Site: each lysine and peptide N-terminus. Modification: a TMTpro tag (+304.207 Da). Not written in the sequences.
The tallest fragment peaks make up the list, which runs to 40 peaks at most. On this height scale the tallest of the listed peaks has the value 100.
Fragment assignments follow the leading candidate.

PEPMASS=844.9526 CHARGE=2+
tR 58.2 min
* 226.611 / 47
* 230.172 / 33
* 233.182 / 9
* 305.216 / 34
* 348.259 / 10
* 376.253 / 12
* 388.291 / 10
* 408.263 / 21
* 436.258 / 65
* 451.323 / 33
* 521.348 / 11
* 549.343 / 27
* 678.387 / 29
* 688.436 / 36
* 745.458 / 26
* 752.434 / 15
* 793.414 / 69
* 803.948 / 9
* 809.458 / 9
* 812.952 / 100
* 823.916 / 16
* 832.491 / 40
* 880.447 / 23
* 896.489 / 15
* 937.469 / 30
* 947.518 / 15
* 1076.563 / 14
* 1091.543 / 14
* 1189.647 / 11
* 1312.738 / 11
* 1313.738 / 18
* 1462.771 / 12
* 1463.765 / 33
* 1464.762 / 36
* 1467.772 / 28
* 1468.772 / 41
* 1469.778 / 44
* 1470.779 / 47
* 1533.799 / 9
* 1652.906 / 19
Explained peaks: 451.32: y1; 752.43: y4; 809.46: y5; 896.49: y6; 436.26: b1; 549.34: b2; 678.39: b3; 793.41: b4; 880.45: b5; 937.47: b6; 1091.54: b8; 688.44: y4-64; 745.46: y5-64; 832.49: y6-64; 947.52: y7-64; 1076.56: y8-64; 1189.65: y9-64; 408.26: a1; 521.35: a2; 812.95: parent-64^2; 305.22: cleaved tag
First choice: MIEDSGPGM(ox)K
Match confidence: high, 99%
Modified residues: oxidation on M9; Elemental formula: C59[13C]14H123N13[15N]4O23S2; Theoretical neutral mass: 1687.8770 Da; Error: +8.1 ppm; Backbone bonds with an ion: 8 of 9; Organism: Mus musculus; Observed mass: 1687.891 Da; Order taken from the database: P7-G8

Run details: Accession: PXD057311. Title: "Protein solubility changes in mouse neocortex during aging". The analysed material came from Mus musculus. Sample details: run type: fraction series; material: neocortex; fraction: basic pH fraction 64. Digestion of the proteins employed trypsin. Instrument: Orbitrap Exploris 480; fragmentation: HCD.